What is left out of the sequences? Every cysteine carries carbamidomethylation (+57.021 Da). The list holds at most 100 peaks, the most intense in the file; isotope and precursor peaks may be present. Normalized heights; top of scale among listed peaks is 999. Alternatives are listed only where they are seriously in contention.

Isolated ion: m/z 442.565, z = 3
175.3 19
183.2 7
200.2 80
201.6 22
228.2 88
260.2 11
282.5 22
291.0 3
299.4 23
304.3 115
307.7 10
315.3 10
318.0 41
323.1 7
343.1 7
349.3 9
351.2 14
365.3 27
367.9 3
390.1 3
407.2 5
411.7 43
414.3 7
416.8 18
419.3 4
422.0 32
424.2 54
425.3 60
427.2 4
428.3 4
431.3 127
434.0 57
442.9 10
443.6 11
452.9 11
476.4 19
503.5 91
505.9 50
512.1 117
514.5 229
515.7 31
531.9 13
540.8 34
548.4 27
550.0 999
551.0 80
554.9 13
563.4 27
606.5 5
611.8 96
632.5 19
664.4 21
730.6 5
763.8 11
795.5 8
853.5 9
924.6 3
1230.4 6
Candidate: NLAIHLTSGDER
Assignment confidence: 0.99
Modified residues: none
Elemental formula: C55H92N18O20
Monoisotopic mass: 1324.6735 Da
From protein: aspartyl aminopeptidase (ACA1_366690, L8GM39)
Organism: Acanthamoeba castellanii
Measured neutral mass: 1324.673 Da
Marked peaks: 200.2 a2; 228.2 b2; 299.4 b3; 304.3 y2; 512.1 b10++; 514.5 y9++; 540.8 y10-H2O++; 550.0 y10++; 563.4 y5; 664.4 y6

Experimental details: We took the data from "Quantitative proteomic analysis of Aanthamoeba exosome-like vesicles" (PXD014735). The analysed material came from Acanthamoeba castellanii. Sample conditions: strain: ATCC 30010; material: extracellular vesicles from culture supernatant; medium: PYG medium (proteose peptone yeast extract glucose); extract: exosome-like vesicle protein, trypsin digest, desalted. Digestion: trypsin. The spectra come from LTQ Orbitrap, and fragmentation was by CID. Expect fragment mass errors of up to 0.5 m/z.